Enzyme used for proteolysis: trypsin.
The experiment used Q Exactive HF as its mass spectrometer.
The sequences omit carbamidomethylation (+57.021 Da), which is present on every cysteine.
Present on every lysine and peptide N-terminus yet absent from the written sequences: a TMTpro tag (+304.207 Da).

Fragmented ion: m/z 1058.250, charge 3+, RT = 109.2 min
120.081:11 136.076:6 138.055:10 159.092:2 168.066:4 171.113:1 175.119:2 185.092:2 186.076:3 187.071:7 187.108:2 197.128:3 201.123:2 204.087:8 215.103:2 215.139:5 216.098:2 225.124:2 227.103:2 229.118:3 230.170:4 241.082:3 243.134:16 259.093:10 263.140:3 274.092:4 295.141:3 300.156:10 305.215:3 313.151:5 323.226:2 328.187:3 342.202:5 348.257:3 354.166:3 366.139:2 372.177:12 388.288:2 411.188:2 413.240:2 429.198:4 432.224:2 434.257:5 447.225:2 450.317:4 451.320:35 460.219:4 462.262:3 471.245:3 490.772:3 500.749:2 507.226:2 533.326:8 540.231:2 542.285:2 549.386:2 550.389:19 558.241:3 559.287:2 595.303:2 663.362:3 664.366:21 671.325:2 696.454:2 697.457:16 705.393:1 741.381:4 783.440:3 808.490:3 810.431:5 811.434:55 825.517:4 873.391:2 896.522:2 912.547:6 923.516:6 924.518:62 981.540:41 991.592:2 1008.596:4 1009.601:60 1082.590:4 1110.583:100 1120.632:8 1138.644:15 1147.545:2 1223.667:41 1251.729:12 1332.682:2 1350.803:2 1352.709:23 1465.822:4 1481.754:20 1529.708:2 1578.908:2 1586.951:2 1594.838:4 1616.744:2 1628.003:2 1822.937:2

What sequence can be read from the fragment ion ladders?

With m/z 1058.250 and charge 3+, the precursor has a neutral mass of 3171.728 Da.

The y series goes from the C-terminus, and its starting value is water plus a proton (19.018):
y1 451.320: +432.302 = K(+304.21)
y2 550.389: +99.069 = V
y3 697.457: +147.068 = F
y4 825.517: +128.060 = Q
y5 912.547: +87.030 = S
y6 1009.601: +97.054 = P
y7 1138.644: +129.043 = E
y8 1251.729: +113.085 = L/I
y9 1350.803: +99.074 = V
y10 1465.822: +115.019 = D
y11 1578.908: +113.086 = L/I
Delta mass, final y ion to intact peptide (MH+): 1593.83 = a gap that this step does not resolve

For the b series, read from the N-terminus and start from a proton (1.007):
b1 434.257: +433.250 = E with the terminal +304.21
b2 533.326: +99.069 = V
b3 664.366: +131.040 = M
b4 811.434: +147.068 = F
b5 924.518: +113.084 = L/I
b6 981.540: +57.022 = G
b7 1110.583: +129.043 = E
b8 1223.667: +113.084 = L/I
b9 1352.709: +129.042 = E
b10 1481.754: +129.045 = E
b11 1594.838: +113.084 = L/I
b13 1822.937: +228.099 = a gap (could be D + L/I, or E + V, or M + P, or N + N, in either order)

Match = EVMFLGELEEILDVIEPSQFVK, mass (calc.) = 3171.727 Da. Note that the steps do not separate L from I.

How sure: very high
Peak assignments: 1110.58 -> b7; 924.52 -> b5; 1009.60 -> y6; 811.43 -> b4; 1223.67 -> b8; 981.54 -> b6; 451.32 -> y1; 1352.71 -> b9; 664.37 -> b3; 1481.75 -> b10; 550.39 -> y2; 697.46 -> y3; 243.13 -> EL internal; 1138.64 -> y7; 1251.73 -> y8; 372.18 -> ELE internal; 120.08 -> Imm-F; 300.16 -> LGE internal; 259.09 -> EE internal; 1120.63 -> y7-H2O; 533.33 -> b2; 187.07 -> GE internal; 912.55 -> y5; 313.15 -> PSQ internal; 342.20 -> ILD internal; 215.14 -> EL-CO internal; 434.26 -> b1; 825.52 -> y4; 429.20 -> GELE internal; 1465.82 -> y10; 1594.84 -> b11; 460.22 -> PSQF internal; 1082.59 -> a7; 241.08 -> EE-H2O internal; 328.19 -> LDV internal; 808.49 -> y4-NH3; 305.22 -> intact tag; 295.14 -> PSQ-H2O internal; 229.12 -> LD internal; 783.44 -> a4; 354.17 -> ELE-H2O internal; 471.25 -> EILD internal; 216.10 -> SQ internal; 225.12 -> EL-H2O internal; 1350.80 -> y9; 559.29 -> PSQFV internal; 1822.94 -> b13; 991.59 -> y6-H2O; 447.23 -> FLGE internal; 185.09 -> PS internal; 413.24 -> LGEL internal; 896.52 -> a5; 227.10 -> EP internal; 187.11 -> DV-CO internal; 215.10 -> DV internal; 201.12 -> LD-CO internal; 1578.91 -> y11; 171.11 -> LG internal